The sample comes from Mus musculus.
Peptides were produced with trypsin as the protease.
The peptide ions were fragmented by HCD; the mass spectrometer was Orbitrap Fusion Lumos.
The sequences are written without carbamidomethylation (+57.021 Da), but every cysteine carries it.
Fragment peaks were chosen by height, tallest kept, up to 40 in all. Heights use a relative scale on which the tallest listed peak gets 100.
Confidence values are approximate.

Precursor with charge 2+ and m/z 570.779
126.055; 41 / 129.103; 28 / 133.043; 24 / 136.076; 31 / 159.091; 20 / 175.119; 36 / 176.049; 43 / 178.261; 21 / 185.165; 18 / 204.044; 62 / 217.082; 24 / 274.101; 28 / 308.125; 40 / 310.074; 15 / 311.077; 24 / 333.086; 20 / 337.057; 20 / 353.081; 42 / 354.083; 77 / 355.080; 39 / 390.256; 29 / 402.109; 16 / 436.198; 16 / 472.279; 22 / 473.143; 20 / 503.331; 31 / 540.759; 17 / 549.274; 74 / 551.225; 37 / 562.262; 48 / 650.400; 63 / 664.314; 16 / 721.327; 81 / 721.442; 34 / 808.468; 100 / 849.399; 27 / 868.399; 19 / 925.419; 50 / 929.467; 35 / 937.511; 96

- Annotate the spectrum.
  175.119 y1, 503.331 y4, 650.400 y5, 721.442 y6, 808.468 y7, 937.511 y8, 204.044 b1, 333.086 b2, 402.109 b3-H2O, 473.143 b4-H2O, 176.049 a1, 562.262 parent-NH3++, 133.043 imm(C(cam))

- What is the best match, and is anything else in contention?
  (carb)-CESAFLSKR - 90%

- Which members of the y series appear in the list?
  y1, y4, y5, y6, y7 and y8.

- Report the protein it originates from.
  Large ribosomal subunit protein eL24 (Rpl24, Q8BP67), residues 36 to 44.

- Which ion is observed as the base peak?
  m/z 808.468 is due to y7, that is, the last 7 residues (SAFLSKR), charge 1+.